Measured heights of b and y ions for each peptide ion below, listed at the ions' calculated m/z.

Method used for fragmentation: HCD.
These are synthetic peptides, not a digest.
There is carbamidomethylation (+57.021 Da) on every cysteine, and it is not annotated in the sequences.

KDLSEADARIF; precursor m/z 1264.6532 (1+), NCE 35
506.309=100% (y4), 1021.531=56% (y9)
986.490=13% (b9), 692.373=13% (y6)
759.352=6% (b7), 1099.574=4% (b10)
435.271=4% (y3), 621.336=3% (y5)
830.389=3% (b8), 644.325=3% (b6)
1136.558=2% (y10), 908.447=2% (y8)
573.288=2% (b5), 821.415=2% (y7)
279.170=2% (y2), 357.213=1% (b3)
244.129=1% (b2), 444.245=1% (b4)

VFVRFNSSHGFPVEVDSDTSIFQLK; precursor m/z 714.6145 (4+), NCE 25
802.404=100% (b14^2+), 737.883=51% (b13^2+)
735.440=40% (y6), 535.324=37% (y4)
851.939=32% (b15^2+), 640.323=30% (y17^3+)
639.823=29% (b11^2+), 909.452=29% (b16^2+)
836.488=22% (y7), 648.408=20% (y5)
951.515=15% (y8), 147.113=15% (y1)
260.197=13% (y2), 688.349=12% (b12^2+)
1010.482=12% (b18^2+), 1153.573=11% (y10)
568.295=10% (b15^3+), 707.673=9% (b19^3+)
388.255=9% (y3), 566.288=7% (b10^2+)
1038.547=7% (y9), 870.438=6% (y23^3+)
459.235=6% (b12^3+), 418.747=6% (y7^2+)
577.290=4% (y10^2+)

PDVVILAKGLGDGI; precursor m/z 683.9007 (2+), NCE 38
213.087=100% (b2), 312.155=85% (b3)
411.224=26% (b4), 659.372=14% (y7)
730.409=11% (y8), 843.493=9% (y9)
956.578=6% (y10), 524.308=6% (b5)
189.123=5% (y2), 531.277=4% (y6)
132.102=2% (y1), 1055.646=2% (y11)
361.172=2% (y4), 474.256=2% (y5)
637.392=1% (b6), 304.150=1% (y3)
893.545=1% (b9), 708.429=1% (b7)
1154.714=1% (y12), 1269.741=1% (y13)
836.524=1% (b8), 1006.630=1% (b10)
1178.678=1% (b12)

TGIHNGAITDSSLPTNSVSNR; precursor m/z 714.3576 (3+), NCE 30
874.438=100% (y8), 437.723=37% (y8^2+)
676.337=12% (y6), 1154.544=11% (b12)
490.743=11% (b10^2+), 777.385=11% (y7)
865.453=9% (b9), 980.480=7% (b10)
562.294=6% (y5), 175.119=6% (y1)
1267.628=5% (b13), 935.456=5% (y18^2+)
764.405=5% (b8), 376.194=5% (y3)
494.265=5% (y9^2+), 475.262=4% (y4)
1067.512=4% (b11), 987.522=4% (y9)
781.394=3% (y15^2+), 1074.554=3% (y10)
651.321=3% (b7), 534.259=2% (b11^2+)
272.160=2% (b3)

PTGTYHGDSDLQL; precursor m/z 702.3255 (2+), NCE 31
516.207=100% (b10^2+), 1144.491=65% (b11)
1031.406=55% (b10), 636.778=35% (b12^2+)
260.160=27% (y2), 572.749=23% (b11^2+)
657.299=15% (b6), 132.102=11% (y1)
199.108=10% (b2), 829.348=8% (b8)
1272.549=7% (b12), 916.380=7% (b9)
1306.591=6% (y12), 1205.543=6% (y11)
884.411=5% (y8), 1047.474=4% (y9)
458.693=4% (b9^2+), 714.321=4% (b7)
357.177=3% (b4), 520.240=3% (b5)

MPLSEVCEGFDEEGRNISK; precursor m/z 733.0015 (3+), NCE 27
928.410=100% (y16^2+), 984.952=67% (y17^2+)
1033.478=58% (y18^2+), 820.373=35% (y14^2+)
770.838=30% (y13^2+), 884.894=30% (y15^2+)
342.185=21% (b3), 1047.506=13% (y9)
234.145=13% (y2), 626.302=11% (y11^2+)
147.113=10% (y1), 229.101=8% (b2)
690.823=8% (y12^2+), 1540.670=6% (y13)
982.430=6% (b17^2+), 429.217=6% (b4)
1251.596=6% (y11)

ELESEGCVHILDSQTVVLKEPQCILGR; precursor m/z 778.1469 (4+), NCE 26
913.470=100% (y24^3+), 843.451=86% (y7)
656.874=63% (y11^2+), 243.134=53% (b2)
956.484=45% (y25^3+), 972.493=45% (y8)
756.932=45% (y13^2+), 706.408=39% (y12^2+)
884.460=37% (y23^3+), 864.477=32% (y15^2+)
1100.588=32% (y9), 607.340=16% (y10^2+)
1103.604=14% (y19^2+), 948.954=13% (b17^2+)
372.177=13% (b3), 746.398=12% (y6)
978.533=12% (y17^2+), 422.229=11% (y7^2+)
550.798=9% (y9^2+)

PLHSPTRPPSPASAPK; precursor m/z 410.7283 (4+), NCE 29
535.791=100% (b10^2+), 244.166=61% (y2)
402.235=47% (y4), 285.666=45% (y6^2+)
603.336=38% (y12^2+), 348.203=35% (b3)
473.272=31% (y5), 570.325=26% (y6)
357.530=21% (b10^3+), 402.559=16% (y12^3+)
554.809=12% (y11^2+), 619.836=12% (b12^2+)
147.113=10% (y1), 218.121=10% (b4^2+)
315.203=10% (y3), 443.748=10% (b8^2+)
663.352=10% (b13^2+), 646.852=9% (y13^2+)
435.235=8% (b4), 296.168=7% (b8^3+)
174.605=6% (b3^2+), 514.951=5% (y15^3+)
431.570=5% (y13^3+), 492.275=4% (b9^2+)
336.526=4% (y10^3+), 413.560=4% (b12^3+)
211.144=3% (b2), 504.285=3% (y10^2+)
477.256=3% (y14^3+), 395.222=3% (b7^2+)
426.235=2% (y9^2+), 657.357=2% (y7)
389.880=2% (b11^3+), 201.621=1% (y4^2+)

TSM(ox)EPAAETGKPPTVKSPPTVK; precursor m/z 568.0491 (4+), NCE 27
602.344=100% (y18^3+), 694.370=59% (y20^3+)
189.087=31% (b2), 645.358=28% (y19^3+)
903.012=23% (y18^2+), 575.845=21% (y11^2+)
718.927=19% (y14^2+), 628.366=12% (y6)
723.380=12% (y21^3+), 668.403=11% (y13^2+)
783.448=10% (y15^2+), 818.967=9% (y16^2+)
465.165=8% (b4), 541.334=7% (y5)
479.621=6% (y14^3+), 336.122=6% (b3)
147.113=6% (y1), 569.993=5% (y17^3+)
546.314=4% (y16^3+), 378.734=4% (y7^2+)
633.255=4% (b6), 522.635=3% (y15^3+)
708.361=3% (b21^3+), 854.486=3% (y17^2+)
704.292=3% (b7), 314.687=2% (y6^2+)